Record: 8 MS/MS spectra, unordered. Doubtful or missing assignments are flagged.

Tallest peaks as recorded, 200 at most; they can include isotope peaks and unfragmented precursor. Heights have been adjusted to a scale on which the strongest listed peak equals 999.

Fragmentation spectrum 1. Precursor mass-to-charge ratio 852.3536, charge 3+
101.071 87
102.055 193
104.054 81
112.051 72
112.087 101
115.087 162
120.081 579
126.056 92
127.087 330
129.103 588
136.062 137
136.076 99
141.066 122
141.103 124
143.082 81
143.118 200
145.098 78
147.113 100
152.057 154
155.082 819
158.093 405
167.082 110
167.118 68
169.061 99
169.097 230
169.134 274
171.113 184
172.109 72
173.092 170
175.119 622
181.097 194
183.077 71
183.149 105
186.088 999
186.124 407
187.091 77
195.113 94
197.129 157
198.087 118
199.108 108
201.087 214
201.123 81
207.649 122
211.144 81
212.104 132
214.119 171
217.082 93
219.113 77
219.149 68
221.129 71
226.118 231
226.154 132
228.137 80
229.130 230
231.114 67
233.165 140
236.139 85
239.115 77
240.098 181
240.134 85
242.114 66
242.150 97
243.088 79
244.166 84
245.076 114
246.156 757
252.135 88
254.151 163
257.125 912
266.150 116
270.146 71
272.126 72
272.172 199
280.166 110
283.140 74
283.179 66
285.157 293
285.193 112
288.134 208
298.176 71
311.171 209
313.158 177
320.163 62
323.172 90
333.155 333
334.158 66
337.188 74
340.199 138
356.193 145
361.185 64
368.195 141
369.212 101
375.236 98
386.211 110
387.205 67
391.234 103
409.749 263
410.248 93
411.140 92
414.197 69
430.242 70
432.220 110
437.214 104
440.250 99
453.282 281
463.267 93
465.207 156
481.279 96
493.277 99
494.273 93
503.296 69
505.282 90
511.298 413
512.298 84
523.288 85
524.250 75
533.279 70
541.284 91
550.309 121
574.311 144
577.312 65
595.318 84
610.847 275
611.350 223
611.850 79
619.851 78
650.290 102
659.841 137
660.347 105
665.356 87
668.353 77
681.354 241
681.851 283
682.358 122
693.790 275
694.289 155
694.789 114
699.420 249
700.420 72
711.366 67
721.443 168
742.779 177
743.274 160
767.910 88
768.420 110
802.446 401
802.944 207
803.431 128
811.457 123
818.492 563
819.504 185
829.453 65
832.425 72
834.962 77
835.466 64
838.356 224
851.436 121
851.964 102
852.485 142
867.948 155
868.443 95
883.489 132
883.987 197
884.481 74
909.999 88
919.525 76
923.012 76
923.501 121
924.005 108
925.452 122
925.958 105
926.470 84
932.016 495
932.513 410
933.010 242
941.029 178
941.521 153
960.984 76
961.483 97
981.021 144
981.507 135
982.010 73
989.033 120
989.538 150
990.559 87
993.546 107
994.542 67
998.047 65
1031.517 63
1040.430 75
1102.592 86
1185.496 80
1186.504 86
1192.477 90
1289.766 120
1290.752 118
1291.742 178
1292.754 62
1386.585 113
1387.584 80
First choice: NAAVNAFVGKPPS(ph)TS(ph)DGMSMADAR at M+1
Probability: 0.35
Runners-up: NAAVNAFVGKPPST(ph)S(ph)DGMSMADAR at M+1 (0.30); NAAVNAFVGKPPS(ph)T(ph)SDGMSMADAR at M+1 (0.15)
Species: Neurospora crassa
Annotated peaks (best match):
b2	186.088
b3	257.125
y2	246.156
y1	175.119
Imm-F	120.081
a2	158.093
internal NAF	333.155
internal AVN	285.157
a3	229.130
y8	838.356
y3^2+	181.097
b3-NH3	240.098
y14-H3PO4^2+	742.779
y14-H3PO4^2+ 13C	743.274
b4	356.193
internal VGK	285.193
y4	432.220
y6	650.290
Imm-R-NH3	112.087
b2-NH3	169.061
internal AAV	242.150
Imm-M	104.054
b2 13C	187.091
b3-H2O	239.115
b6-NH3	524.250
internal GKP	283.179
internal NAF 13C	334.158
y3	361.185

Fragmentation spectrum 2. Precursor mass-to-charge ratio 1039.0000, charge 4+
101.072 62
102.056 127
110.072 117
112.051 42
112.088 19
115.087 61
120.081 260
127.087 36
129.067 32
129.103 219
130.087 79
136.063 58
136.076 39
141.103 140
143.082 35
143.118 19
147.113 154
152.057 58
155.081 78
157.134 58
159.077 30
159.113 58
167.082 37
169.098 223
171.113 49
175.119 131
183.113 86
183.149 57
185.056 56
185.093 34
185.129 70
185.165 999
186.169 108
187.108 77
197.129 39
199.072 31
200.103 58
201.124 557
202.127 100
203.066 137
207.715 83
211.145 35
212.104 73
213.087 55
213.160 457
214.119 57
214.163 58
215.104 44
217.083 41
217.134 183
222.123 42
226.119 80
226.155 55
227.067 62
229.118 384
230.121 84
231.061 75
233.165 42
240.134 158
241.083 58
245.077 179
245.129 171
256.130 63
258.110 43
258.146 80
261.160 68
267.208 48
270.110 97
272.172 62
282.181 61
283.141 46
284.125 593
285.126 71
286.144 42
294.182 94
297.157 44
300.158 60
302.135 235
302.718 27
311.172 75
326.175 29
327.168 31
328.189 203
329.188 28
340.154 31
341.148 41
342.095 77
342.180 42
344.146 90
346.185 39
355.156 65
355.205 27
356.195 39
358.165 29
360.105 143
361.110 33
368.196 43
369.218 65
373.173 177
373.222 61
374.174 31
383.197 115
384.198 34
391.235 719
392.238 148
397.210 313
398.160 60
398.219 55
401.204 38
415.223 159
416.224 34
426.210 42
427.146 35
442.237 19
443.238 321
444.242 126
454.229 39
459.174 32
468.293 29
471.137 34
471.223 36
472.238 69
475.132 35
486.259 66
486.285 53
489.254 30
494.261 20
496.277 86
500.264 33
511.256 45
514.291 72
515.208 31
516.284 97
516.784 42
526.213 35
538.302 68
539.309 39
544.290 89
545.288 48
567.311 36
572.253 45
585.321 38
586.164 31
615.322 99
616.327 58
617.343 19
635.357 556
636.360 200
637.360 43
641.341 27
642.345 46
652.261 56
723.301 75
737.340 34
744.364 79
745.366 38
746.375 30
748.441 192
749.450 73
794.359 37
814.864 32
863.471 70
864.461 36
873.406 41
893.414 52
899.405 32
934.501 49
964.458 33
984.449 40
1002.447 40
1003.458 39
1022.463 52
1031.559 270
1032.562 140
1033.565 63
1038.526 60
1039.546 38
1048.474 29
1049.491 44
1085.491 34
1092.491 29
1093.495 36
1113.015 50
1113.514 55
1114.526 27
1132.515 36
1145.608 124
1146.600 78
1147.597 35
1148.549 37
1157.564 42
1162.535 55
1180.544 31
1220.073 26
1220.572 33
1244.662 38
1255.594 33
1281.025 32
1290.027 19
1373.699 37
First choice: IVDSVAPGDSASHAGIES(ph)PSHSQLGGIQEVNPADIPFPFK at M+2
Probability: 0.55
Runners-up: IVDSVAPGDS(ph)ASHAGIESPSHSQLGGIQEVNPADIPFPFK at M+2 (0.10); IVDSVAPGDSAS(ph)HAGIESPSHSQLGGIQEVNPADIPFPFK at M+2 (0.10); IVDSVAPGDSASHAGIESPS(ph)HSQLGGIQEVNPADIPFPFK at M+2 (0.10)
Annotated peaks (best match):
a2	185.165
y3	391.235
internal PAD	284.125
y5	635.357
b2	213.160
b4-H2O	397.210
y9	1031.559
Imm-F	120.081
internal VDS	302.135
y1-H2O	129.103
b3	328.189
y5 13C	636.360
y6	748.441
internal DSVA	373.173
b4	415.223
internal SVA-H2O	240.134
y1	147.113
y3 13C	392.238
y9 13C	1032.562
Imm-E	102.056
y10	1145.608
Imm-H	110.072
a2 13C	186.169
internal PGD	270.110
y9^2+	516.284
y2	294.182
b5-H2O	496.277
internal SVA	258.146
internal APG	226.119
y1-NH3	130.087
internal VNP	311.172
y6 13C	749.450
b5	514.291
internal PAD 13C	285.126
y7	863.471
y4	538.302
y9 13C2	1033.565
Imm-Q	101.072
y3-H2O	373.222
internal GIE	300.158
b2 13C	214.163
y8	934.501
internal NPA	283.141
y5 13C2	637.360
internal PFP	342.180
y9^2+ 13C	516.784
internal APGD	341.148
internal QLGG	356.195
y4 13C	539.309
internal VDSV	401.204
y11	1244.662
b6	585.321
y12	1373.699
b6-H2O	567.311
internal QEVN	471.223
b4 13C	416.224
b26-H3PO4^2+ 13C	1220.572
internal DSVA 13C	374.174
internal PGDSAS	515.208
internal PFPF	489.254
b26-H3PO4^2+	1220.073
internal PADIP	494.261

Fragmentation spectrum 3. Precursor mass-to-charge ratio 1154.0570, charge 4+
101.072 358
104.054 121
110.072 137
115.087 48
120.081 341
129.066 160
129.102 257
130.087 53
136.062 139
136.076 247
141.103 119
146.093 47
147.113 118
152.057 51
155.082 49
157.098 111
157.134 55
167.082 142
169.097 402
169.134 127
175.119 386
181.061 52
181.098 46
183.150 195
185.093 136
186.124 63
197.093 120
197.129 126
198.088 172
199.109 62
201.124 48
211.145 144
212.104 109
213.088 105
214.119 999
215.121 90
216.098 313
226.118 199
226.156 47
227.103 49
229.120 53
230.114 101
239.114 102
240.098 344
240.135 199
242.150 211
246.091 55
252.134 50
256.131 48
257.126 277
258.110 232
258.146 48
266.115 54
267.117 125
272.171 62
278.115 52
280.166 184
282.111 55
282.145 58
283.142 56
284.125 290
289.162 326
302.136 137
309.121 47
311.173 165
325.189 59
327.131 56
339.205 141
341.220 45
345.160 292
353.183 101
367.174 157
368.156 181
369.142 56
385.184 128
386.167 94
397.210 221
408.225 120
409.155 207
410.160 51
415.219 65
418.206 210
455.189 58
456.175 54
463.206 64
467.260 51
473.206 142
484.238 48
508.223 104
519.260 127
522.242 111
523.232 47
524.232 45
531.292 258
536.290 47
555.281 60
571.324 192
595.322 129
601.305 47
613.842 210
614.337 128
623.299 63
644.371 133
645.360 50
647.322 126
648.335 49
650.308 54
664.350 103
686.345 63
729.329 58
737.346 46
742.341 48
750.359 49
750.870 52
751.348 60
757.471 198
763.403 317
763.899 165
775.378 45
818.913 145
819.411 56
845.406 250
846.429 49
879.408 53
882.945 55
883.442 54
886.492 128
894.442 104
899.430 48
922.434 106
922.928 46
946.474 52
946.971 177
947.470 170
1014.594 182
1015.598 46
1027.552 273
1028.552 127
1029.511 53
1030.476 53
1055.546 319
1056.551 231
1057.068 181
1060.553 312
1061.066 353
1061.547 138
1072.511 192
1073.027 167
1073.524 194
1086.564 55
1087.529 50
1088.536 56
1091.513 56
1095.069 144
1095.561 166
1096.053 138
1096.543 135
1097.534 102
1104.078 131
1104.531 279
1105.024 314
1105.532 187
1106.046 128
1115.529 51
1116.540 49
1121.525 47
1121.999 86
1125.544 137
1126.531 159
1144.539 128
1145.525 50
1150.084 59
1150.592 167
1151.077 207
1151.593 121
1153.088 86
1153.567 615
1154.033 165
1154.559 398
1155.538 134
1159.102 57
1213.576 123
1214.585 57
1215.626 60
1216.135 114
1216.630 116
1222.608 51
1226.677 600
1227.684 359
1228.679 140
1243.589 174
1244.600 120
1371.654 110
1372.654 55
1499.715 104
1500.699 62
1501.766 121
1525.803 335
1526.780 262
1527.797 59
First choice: VNMYLTQHQQQQSQEQIIQS(ph)PIQQQPSDPDKELLLENR at M+1
Probability: 0.90
Runners-up: VNMYLTQHQQQQS(ph)QEQIIQSPIQQQPSDPDKELLLENR at M+1 (0.05)
Molecular formula: C193H312N57O70PS; Species: Neurospora crassa; Residues the ladder does not order: V1-N2, L5-Q9, S13-E15, Q16-S20, P21-Q25, P26-D28, P29-D30, E32-L33
Annotated peaks (best match):
b2	214.119
y10	1226.677
y1	175.119
y10 13C	1227.684
Imm-Q	101.072
y13	1525.803
y2	289.162
y13^2+	763.403
y18^2+	1060.553
b3	345.160
y4	531.292
Imm-Y	136.076
y10^2+	613.842
y3	418.206
internal NMY	409.155
y8	1014.594
internal QEQ-H2O	368.156
y16-NH3^2+	946.971
b10	1243.589
y16-NH3^2+ 13C	947.470
y19-H3PO4^2+ 13C	1095.561
y13^2+ 13C	763.899
internal TQH	367.174
y14-NH3^2+	818.913
y19-H3PO4^2+	1095.069
internal PIQ	339.205
y10 13C2	1228.679
y19-H3PO4^2+ 13C2	1096.053
Imm-H	110.072
y5	644.371
internal PIQQQ	595.322
y7	886.492
internal QQQ	385.184
Imm-M	104.054
b10 13C	1244.600
b2-NH3	197.093
y21-H3PO4^2+ 13C2	1216.630
y21-H3PO4^2+ 13C	1216.135
internal NMYL	522.242
b11	1371.654
b15^2+	922.434
b12	1499.715
b4	508.223
internal QEQ	386.167
b2 13C	215.121
a2	186.124
y21-H3PO4^2+	1215.626
y20-H3PO4^2+	1159.102
y14-NH3^2+ 13C	819.411
b11 13C	1372.654
y15-NH3^2+	882.945
y15-NH3^2+ 13C	883.442
y16-H2O^2+	946.474
internal PIQQ	467.260
internal NMY 13C	410.160
b9	1115.529
b12^2+	750.359
b9 13C	1116.540
y8 13C	1015.598
b15^2+ 13C	922.928

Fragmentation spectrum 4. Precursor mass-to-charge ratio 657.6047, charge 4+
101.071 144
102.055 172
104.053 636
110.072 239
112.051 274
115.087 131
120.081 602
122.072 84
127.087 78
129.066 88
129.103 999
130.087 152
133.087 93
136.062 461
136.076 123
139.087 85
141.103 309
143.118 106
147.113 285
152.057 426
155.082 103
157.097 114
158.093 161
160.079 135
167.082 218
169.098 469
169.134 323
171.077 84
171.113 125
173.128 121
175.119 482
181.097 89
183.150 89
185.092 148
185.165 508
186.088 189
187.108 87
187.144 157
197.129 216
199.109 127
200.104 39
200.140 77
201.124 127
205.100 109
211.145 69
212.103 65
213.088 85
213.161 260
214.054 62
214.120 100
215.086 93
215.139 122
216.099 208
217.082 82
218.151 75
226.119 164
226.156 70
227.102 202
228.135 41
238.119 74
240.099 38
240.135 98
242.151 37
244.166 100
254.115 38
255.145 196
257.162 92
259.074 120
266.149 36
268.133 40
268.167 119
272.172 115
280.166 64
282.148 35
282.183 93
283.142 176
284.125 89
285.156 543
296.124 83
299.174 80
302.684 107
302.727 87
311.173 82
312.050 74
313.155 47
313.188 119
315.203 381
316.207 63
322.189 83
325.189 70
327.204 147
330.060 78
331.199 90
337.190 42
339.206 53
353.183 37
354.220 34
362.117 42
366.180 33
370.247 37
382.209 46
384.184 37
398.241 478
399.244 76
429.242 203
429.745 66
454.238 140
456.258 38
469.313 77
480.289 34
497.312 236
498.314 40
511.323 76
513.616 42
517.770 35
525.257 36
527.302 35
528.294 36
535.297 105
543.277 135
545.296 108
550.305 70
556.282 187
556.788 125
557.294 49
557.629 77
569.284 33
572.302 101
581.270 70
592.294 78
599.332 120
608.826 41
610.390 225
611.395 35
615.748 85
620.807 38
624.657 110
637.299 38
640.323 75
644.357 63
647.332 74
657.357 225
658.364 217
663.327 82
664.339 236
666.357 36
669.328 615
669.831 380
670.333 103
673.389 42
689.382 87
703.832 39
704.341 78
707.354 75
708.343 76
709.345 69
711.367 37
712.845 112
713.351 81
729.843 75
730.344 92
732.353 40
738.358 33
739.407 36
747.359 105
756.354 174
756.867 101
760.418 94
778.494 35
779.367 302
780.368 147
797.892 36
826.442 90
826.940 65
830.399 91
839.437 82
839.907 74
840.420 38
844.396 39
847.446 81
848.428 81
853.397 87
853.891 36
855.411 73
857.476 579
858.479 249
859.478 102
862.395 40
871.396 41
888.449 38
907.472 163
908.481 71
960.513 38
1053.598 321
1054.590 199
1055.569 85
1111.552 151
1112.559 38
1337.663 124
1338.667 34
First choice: IVNAVLPAVGGS(ph)VTNTPVPSKTEPAK at M+1
Probability: 0.40
Runners-up: IVNAVLPAVGGSVTNT(ph)PVPSKTEPAK at M+1 (0.35); IVNAVLPAVGGSVT(ph)NTPVPSKTEPAK at M+1 (0.15)
Species: Neurospora crassa
Annotated peaks (best match):
y1-H2O	129.103
y8	857.476
internal VNA	285.156
a2	185.165
b4	398.241
y3	315.203
y10	1053.598
y1	147.113
b2	213.161
y8 13C	858.479
b5	497.312
b6	610.390
p^4+	657.357
y8^2+	429.242
Imm-E	102.055
y1-NH3	130.087
b3	327.204
internal PSKTE	543.277
y2-NH3	201.124
internal PSK	313.188
internal PAV	268.167
y5	545.296
y8 13C2	859.478
internal VGG	214.120
y7	760.418
internal LPA	282.183
y17-H3PO4^2+	826.442
a5	469.313
y2-H2O	200.140
b4 13C	399.244
y2	218.151
internal PAVG	325.189
y8^2+ 13C	429.745
y17-H3PO4^2+ 13C	826.940
y3 13C	316.207
internal PAVGG	382.209
y6	673.389
internal AVG	228.135
b5 13C	498.314
a4	370.247
y10^2+	527.302
b6 13C	611.395
b8	778.494
b5-NH3	480.289

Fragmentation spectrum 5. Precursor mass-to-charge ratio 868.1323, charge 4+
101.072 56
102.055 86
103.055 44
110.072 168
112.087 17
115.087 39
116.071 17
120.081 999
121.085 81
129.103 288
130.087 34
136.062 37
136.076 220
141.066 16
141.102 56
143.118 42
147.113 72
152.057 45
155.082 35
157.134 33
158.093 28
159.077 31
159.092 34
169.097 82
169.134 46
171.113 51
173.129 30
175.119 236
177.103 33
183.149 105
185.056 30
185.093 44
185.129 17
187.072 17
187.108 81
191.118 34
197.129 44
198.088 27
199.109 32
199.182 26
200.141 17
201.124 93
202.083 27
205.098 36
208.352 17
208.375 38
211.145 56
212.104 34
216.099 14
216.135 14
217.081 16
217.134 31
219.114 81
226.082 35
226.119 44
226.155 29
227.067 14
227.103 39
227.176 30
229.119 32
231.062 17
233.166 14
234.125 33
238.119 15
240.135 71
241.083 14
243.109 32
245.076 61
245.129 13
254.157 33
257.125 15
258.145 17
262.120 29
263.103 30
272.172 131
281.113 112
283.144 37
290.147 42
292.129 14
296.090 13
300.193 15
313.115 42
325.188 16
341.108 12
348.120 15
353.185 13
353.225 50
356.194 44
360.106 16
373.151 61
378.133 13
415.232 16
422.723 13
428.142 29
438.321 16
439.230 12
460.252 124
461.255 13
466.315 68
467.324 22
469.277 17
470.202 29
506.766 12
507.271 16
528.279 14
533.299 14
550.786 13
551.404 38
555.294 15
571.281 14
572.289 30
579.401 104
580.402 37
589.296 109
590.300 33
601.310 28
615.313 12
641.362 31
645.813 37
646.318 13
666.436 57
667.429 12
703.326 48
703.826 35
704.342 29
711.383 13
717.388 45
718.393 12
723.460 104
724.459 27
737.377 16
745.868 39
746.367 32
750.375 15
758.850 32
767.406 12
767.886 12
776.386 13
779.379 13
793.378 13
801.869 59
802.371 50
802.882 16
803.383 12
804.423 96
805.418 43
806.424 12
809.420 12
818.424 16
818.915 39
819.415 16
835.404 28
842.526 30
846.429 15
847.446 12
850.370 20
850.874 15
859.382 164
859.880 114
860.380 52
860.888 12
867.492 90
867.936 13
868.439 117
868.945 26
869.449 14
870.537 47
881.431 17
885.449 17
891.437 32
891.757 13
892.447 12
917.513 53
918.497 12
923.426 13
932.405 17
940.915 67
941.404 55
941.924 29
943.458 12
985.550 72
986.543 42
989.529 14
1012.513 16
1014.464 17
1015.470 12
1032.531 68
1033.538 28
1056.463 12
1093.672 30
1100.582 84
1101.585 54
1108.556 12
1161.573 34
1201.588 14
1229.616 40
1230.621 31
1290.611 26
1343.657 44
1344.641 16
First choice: RPVLLSGFDDENFYDS(ph)QDEEDLSKEGLDR at M+1
Probability: 0.99
Molecular formula: C145H219N38O59P; Species: Neurospora crassa; Residues the ladder does not order: R1-P2, F8-D9, Y14-Q17, G26-L27
Annotated peaks:
Imm-F	120.081
y1	175.119
Imm-Y	136.076
y15-H3PO4^2+	859.382
y4	460.252
y15-H3PO4^2+ 13C	859.880
y5	589.296
b5	579.401
b7	723.460
y7	804.423
internal LS	201.124
Imm-E	102.055
b10	1100.582
Imm-F 13C	121.085
b9	985.550
internal KE-H2O	240.135
y9	1032.531
b4	466.315
y16-H3PO4^2+	940.915
internal DE	245.076
y14-H3PO4^2+	801.869
b6	666.436
Imm-Q	101.072
b10 13C	1101.585
y8	917.513
y15-H3PO4^2+ 13C2	860.380
internal GL	171.113
b3	353.225
y14-H3PO4^2+ 13C	802.371
y12^2+	703.326
internal PV-CO	169.134
y6	717.388
b12	1343.657
internal PV	197.129
y2	290.147
internal GL-CO	143.118
b11	1229.616
b13^2+	745.868
a5	551.404
b5 13C	580.402
y11^2+	645.813
internal GF	205.098
y12^2+ 13C	703.826
y10	1161.573
y5 13C	590.300
b2	254.157
internal NF-CO	234.125
internal GF-CO	177.103
b13^2+ 13C	746.367
y13-NH3^2+	758.850
internal DL	229.119
b11 13C	1230.621
internal EG-CO	159.077
internal LS-CO	173.129
internal FD	263.103
internal LL	227.176
y10-H2O^2+	572.289
internal NF	262.120
y9 13C	1033.538
y1-NH3	158.093
b7 13C	724.459
y11	1290.611
internal LL-CO	199.182
internal DD	231.062
Imm-R-NH3	112.087
internal KE	258.145
internal EG	187.072
a4	438.321
internal DE-CO	217.081
internal DDE	360.106
internal DE-H2O	227.067
internal SGF	292.129
internal SK	216.135
y5-H2O	571.281
y4 13C	461.255
y11^2+ 13C	646.318
internal FDD	378.133
b10^2+	550.786
y15-H3PO4^2+ 13C3	860.888
b11^2+	615.313
y6 13C	718.393

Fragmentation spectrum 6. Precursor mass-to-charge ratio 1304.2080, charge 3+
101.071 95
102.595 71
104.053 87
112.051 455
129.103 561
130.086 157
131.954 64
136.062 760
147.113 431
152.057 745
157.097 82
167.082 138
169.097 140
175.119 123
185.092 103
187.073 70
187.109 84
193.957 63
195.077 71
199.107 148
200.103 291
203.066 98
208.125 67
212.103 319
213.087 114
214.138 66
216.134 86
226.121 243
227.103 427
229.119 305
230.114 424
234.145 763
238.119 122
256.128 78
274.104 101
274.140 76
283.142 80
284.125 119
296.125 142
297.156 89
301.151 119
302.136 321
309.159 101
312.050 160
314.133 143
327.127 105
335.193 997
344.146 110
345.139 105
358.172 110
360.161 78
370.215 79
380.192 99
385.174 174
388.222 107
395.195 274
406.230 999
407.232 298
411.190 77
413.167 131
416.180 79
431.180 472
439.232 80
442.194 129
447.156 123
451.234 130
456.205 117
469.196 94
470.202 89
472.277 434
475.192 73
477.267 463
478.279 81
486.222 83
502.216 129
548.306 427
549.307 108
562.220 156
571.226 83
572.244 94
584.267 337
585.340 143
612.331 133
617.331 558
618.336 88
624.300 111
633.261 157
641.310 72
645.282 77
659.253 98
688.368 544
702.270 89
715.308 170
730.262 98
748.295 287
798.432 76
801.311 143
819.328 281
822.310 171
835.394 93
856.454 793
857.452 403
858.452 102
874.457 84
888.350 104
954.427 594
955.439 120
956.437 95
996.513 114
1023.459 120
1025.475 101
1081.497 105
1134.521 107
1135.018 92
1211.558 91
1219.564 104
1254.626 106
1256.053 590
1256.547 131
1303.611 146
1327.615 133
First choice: SDVEMADASAAQTPAPESAAQTQQTDDAS(ph)PAAS(ph)AAATSK at M+2
Probability: 0.45
Runners-up: SDVEMADASAAQT(ph)PAPESAAQTQQTDDASPAAS(ph)AAATSK at M+2 (0.35); SDVEMADAS(ph)AAQTPAPESAAQTQQTDDASPAAS(ph)AAATSK at M+2 (0.05)
Species: Neurospora crassa
Annotated peaks (best match):
y4	406.230
y3	335.193
y10-H3PO4	856.454
y2	234.145
y10	954.427
y1-H2O	129.103
y7-H3PO4	617.331
y8-H3PO4	688.368
b4	431.180
y5	477.267
y1	147.113
y6	548.306
internal PE	227.103
internal QT	230.114
y10-H3PO4 13C	857.452
internal PESAAQ	584.267
b3	302.136
internal QT-H2O	212.103
internal VE	229.119
y4 13C	407.232
internal AQ	200.103
b7	748.295
b8	819.328
internal PAPE	395.195
internal APES	385.174
y7	715.308
b6	633.261
y1-NH3	130.086
b5	562.220
internal TP	199.107
b8-H2O	801.311
internal PA	169.097
b4-H2O	413.167
internal EMAD	447.156
y11-H3PO4	1023.459
internal AQT	301.151
b3-H2O	284.125
internal DVE	344.146
internal QTQ	358.172
y6 13C	549.307
y4-H2O	388.222
internal QTD	345.139
b9-H2O	888.350
y10-H3PO4 13C2	858.452
internal DAS	274.104
b7-H2O	730.262
b2	203.066
Imm-Q	101.071
y7-H3PO4 13C	618.336
Imm-M	104.053
y2-H2O	216.134
internal AQT-H2O	283.142
internal VEM	360.161
a3	274.140
internal AD	187.073

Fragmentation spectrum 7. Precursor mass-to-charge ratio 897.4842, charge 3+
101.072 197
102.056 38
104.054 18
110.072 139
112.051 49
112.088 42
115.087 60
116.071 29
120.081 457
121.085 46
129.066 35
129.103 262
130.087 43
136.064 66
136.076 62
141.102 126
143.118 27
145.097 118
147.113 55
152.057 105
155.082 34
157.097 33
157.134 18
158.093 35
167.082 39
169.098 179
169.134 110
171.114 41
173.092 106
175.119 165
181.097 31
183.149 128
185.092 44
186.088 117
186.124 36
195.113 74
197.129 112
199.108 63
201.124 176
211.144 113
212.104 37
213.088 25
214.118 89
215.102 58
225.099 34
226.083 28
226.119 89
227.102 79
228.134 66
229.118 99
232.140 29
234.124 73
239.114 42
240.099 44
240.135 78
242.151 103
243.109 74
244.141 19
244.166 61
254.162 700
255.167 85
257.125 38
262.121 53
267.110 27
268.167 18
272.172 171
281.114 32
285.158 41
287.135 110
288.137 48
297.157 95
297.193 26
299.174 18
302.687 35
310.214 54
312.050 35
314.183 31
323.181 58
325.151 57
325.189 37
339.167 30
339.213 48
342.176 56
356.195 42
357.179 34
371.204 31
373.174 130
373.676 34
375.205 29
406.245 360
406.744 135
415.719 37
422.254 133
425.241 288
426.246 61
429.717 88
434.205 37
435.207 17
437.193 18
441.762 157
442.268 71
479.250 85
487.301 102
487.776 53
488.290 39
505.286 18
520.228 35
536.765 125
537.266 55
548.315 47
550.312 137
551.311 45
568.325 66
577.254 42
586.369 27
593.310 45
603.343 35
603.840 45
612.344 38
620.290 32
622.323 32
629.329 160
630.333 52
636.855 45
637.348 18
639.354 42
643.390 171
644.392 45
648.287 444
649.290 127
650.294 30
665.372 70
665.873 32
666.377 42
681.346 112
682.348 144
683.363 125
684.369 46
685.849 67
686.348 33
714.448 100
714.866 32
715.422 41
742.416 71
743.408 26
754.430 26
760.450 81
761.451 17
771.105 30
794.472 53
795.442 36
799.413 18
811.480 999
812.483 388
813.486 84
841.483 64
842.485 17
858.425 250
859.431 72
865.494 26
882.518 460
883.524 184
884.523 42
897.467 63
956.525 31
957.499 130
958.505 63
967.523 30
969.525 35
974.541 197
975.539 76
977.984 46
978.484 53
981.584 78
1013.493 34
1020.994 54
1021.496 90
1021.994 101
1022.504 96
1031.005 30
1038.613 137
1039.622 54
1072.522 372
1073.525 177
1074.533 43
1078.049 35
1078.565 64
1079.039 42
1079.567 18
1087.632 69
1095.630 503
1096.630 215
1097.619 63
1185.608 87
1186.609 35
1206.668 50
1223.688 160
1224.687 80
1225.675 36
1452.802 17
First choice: KLYQELGMVRTLALGEKPAYVT(ph)K at M+2
Probability: 0.20
Runners-up: KLYQELGMVRTLALGEKPAY(ph)VTK at M+2 (0.05)
Annotated peaks (best match):
y9	1072.522
y1-H2O	129.103
Imm-Q	101.072
y9-H3PO4	974.541
y9 13C	1073.525
y17^2+	957.499
y9^2+	536.765
y10	1185.608
y9-H3PO4 13C	975.539
y10-H3PO4	1087.632
y19^2+	1078.565
Imm-Y	136.076
y9^2+ 13C	537.266
y1	147.113
y9-H3PO4^2+	487.776
y10^2+	593.310
y9 13C2	1074.533
y1-NH3	130.087
Imm-R-NH3	112.088
Imm-E	102.056
y10 13C	1186.609
Imm-M	104.054

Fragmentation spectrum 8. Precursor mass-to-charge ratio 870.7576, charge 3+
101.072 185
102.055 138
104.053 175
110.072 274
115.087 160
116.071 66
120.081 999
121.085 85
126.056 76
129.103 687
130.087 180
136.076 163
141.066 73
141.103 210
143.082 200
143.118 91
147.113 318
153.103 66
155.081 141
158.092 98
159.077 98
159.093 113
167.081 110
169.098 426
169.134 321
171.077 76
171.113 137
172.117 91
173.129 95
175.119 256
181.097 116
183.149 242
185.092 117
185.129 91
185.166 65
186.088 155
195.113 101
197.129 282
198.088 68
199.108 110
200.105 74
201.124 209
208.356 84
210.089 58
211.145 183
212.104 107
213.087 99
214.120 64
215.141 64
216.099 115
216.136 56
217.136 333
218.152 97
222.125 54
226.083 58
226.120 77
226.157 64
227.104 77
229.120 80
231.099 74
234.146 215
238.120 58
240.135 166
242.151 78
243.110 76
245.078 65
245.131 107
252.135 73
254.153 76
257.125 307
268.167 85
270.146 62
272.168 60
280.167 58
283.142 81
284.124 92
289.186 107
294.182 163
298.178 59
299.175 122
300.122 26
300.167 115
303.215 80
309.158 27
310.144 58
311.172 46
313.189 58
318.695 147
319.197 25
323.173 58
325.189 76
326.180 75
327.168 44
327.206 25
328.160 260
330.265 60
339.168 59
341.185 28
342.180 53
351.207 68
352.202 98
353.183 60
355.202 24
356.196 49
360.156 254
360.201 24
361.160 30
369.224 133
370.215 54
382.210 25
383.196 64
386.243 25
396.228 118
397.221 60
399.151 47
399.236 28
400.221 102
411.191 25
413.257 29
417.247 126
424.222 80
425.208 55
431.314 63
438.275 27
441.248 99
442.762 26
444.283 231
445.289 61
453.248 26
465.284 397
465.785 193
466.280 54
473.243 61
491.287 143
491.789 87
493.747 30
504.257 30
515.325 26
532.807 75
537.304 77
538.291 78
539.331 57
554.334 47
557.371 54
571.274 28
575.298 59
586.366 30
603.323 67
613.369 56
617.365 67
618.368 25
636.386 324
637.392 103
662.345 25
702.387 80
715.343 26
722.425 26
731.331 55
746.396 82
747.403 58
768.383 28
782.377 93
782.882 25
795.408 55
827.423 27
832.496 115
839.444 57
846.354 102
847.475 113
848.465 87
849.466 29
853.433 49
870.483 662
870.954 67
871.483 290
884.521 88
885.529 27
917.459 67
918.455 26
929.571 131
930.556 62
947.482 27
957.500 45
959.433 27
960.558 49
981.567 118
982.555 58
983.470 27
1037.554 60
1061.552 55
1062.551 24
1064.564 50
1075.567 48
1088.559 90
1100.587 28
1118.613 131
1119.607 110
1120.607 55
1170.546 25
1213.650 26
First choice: MLPFDIEEDLVGST(ph)PPTELPISK at M+2
Probability: 0.55
Runners-up: MLPFDIEEDLVGS(ph)TPPTELPISK at M+2 (0.20)
Annotated peaks (best match):
Imm-F	120.081
y1-H2O	129.103
a2	217.136
y1	147.113
y4	444.283
y2	234.146
y1-NH3	130.087
Imm-M	104.053
y9^2+	491.287
Imm-E	102.055
y9	981.567
b2	245.131
y8	884.521
y9^2+ 13C	491.789
Imm-F 13C	121.085
y10-H3PO4^2+	532.807
y4 13C	445.289
y2-H2O	216.136
y5	557.371
y8 13C	885.529
y8^2+	442.762

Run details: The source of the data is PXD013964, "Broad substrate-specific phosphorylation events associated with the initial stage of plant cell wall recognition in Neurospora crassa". The sample under study is from Neurospora crassa. Proteins were cut into peptides with trypsin. Spectra were acquired on Q Exactive.